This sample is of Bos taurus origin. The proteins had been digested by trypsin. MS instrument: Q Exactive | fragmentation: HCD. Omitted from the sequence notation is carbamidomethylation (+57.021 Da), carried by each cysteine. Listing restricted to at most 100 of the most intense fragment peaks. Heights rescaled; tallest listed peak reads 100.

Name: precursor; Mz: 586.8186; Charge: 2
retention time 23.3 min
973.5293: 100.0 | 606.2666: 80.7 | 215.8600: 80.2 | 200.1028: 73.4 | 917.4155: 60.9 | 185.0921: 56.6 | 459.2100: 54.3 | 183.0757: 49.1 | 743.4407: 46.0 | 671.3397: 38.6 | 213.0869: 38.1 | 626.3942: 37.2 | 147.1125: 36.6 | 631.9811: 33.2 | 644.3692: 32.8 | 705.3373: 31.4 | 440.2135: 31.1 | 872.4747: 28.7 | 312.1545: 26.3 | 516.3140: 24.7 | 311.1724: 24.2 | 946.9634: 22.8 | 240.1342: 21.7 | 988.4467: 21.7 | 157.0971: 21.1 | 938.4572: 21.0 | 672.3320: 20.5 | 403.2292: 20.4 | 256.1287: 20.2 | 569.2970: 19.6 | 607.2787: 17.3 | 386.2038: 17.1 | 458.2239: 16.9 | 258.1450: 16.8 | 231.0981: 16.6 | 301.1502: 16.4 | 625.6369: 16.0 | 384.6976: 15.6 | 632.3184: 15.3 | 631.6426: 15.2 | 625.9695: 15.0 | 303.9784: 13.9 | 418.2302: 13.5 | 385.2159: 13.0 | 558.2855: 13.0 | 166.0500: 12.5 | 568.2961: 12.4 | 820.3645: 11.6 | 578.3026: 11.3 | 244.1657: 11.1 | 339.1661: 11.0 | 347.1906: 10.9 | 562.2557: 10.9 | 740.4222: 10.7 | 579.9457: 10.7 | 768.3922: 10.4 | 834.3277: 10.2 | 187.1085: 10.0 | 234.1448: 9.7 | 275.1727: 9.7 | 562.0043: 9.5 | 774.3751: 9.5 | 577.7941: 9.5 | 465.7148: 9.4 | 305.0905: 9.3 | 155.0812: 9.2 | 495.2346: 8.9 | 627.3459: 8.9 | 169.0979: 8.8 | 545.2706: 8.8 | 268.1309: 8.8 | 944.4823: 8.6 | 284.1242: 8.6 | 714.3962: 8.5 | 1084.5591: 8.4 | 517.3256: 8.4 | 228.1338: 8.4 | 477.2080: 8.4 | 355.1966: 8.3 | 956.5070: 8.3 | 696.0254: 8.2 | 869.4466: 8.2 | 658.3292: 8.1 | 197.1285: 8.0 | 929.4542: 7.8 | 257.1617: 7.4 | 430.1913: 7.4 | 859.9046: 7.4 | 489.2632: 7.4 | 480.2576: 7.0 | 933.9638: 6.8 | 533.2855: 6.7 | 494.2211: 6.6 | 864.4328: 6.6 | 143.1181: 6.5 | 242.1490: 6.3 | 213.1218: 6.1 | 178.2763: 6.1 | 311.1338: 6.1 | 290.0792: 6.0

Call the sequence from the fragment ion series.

The precursor ion (m/z 586.8186, charge 2+) has a neutral mass of 1171.623 Da.

y ladder, read from the C-terminal end, beginning with water plus a proton (19.018):
y1 147.1125: +128.0947 = K
y2 275.1727: +128.0602 = Q
y3 403.2292: +128.0565 = Q
y4 516.3140: +113.0848 = L/I
y5 644.3692: +128.0552 = Q
y6 743.4407: +99.0715 = V
y7 872.4747: +129.0340 = E
y8 973.5293: +101.0546 = T
Step from the last y ion to MH+: 199.10 = tentatively A + Q, order unknown

b-ion series, N-terminus onward, starting at 1.007 (a proton):
b2 200.1028: +199.0955 = tentatively A + Q, order unknown
b3 301.1502: +101.0474 = T
b4 430.1913: +129.0411 = E

Putting the steps together: [gap 199.0955]TEVQLQQK. This is not a full sequence. I and L are not distinguished.

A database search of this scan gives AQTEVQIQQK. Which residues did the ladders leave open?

199.0955: AQ, 199.096 by calculation
The peptide's calculated mass is 1171.620 Da.

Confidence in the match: very high
Peak identities: 147.1125 is y_1 | 275.1727 is y_2 | 403.2292 is y_3 | 516.3140 is y_4 | 644.3692 is y_5 | 743.4407 is y_6 | 872.4747 is y_7 | 973.5293 is y_8 | 200.1028 is b_2 | 301.1502 is b_3 | 430.1913 is b_4 | 257.1617 is y_2-H2O | 258.1450 is y_2-NH3 | 385.2159 is y_3-H2O | 386.2038 is y_3-NH3 | 627.3459 is y_5-NH3 | 956.5070 is y_8-NH3 | 1084.5591 is y_9-NH3 | 183.0757 is b_2-NH3 | 284.1242 is b_3-NH3 | 578.3026 is parent-NH3^2+ | 458.2239 is int QTEV